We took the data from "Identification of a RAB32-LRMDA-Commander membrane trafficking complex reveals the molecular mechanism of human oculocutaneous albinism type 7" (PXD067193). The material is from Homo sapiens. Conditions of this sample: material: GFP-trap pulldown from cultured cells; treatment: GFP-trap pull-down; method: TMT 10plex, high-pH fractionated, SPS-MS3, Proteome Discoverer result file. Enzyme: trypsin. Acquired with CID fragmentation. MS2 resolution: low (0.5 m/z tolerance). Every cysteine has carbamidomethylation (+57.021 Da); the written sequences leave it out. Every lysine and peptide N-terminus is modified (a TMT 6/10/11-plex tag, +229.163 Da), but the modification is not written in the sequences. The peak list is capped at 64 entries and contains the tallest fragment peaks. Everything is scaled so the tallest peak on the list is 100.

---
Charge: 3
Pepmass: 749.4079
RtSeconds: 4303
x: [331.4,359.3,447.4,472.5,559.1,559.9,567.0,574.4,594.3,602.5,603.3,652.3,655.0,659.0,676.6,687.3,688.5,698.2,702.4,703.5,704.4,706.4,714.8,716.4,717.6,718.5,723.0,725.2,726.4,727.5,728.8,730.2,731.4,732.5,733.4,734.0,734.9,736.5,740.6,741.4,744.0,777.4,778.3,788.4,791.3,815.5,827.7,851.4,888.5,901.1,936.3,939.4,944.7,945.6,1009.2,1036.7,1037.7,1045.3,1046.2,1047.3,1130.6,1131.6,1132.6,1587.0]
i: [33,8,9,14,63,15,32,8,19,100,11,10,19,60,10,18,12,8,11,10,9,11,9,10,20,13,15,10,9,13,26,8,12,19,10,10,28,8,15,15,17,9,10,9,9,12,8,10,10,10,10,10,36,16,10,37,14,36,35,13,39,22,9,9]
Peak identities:
559.1 → y7++
652.3 → y9++
716.4 → y10++
901.1 → y13++
944.7 → y14++
359.3 → b1+
574.4 → b3+
687.3 → b4+
815.5 → b5+
1130.6 → b8+
1036.7 → b14++
331.4 → a1+ or y3++
1131.6 → b8+ M+1
Possible identities:
1) ESQLQEADLQVDKER (confidence 98%)
Mods: only the fixed ones | Molecular formula: C89[13C]8H162N24[15N]2O34 | Bonds covered: 8 of 14 | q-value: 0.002 | Protein match: Oligophrenin-1 (OPHN1, O60890) | Position in protein: 157-171 | Protein's organism: Homo sapiens | Measured neutral mass: 2245.202 Da | Residues whose order the peaks leave open: A7-D8, L9-E14